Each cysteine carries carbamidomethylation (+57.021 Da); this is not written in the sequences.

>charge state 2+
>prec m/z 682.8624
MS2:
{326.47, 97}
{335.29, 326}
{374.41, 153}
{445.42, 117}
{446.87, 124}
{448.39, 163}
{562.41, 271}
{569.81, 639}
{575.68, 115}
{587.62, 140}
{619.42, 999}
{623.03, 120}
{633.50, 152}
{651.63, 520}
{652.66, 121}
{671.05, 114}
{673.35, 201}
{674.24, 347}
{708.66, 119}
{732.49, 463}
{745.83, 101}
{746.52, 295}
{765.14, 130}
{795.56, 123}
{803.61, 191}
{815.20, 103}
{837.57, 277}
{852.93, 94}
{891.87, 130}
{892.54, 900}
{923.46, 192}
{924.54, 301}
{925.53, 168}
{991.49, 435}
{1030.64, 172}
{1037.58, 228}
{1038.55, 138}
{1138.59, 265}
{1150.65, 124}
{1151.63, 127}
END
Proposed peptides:
- LLFVCLGNICR: confident
PTMs: only the fixed ones | Precursor error: -0.1 ppm | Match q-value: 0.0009 | Protein match: Low molecular weight phosphotyrosine protein phosphatase (L3556_10405, A0ABT6F0I9) | Neutral mass: 1363.710 Da
Marked peaks: 335.29 y2, 374.41 b3, 445.42 a4, 446.87 y7^2, 448.39 y3, 562.41 y4, 569.81 y9^2, 619.42 y5, 633.50 b5, 674.24 p-H2O^2, 732.49 y6, 746.52 b6, 803.61 b7, 892.54 y7, 991.49 y8, 1030.64 b9, 1138.59 y9

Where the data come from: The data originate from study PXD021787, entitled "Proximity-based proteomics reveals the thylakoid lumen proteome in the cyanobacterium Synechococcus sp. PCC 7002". The study covers Synechococcus sp. and Picosynechococcus sp. PCC 7002. APEX2 proximity labelling was used to map the thylakoid lumen proteome of the cyanobacterium Synechococcus sp. PCC 7002. Biotinylated proteins from cells expressing lumen-targeted PsbU-APEX2 were compared with those from cells expressing cytoplasmic GFP-APEX2 (two independent samples each) by label-free proteomics. Recorded for this sample: strain: PCC 7002; material: cells; medium: A+ medium, 37 °C, continuous light; treatment: biotin-phenol 2.5 mM 30 min then H2O2 10 mM 1 min (APEX2 labelling); extract: streptavidin enrichment of biotinylated proteins, on-bead trypsin digest. The digestion used trypsin. Note that the instrument was Q Exactive HF-X. Fragment tolerance: 0.5 m/z.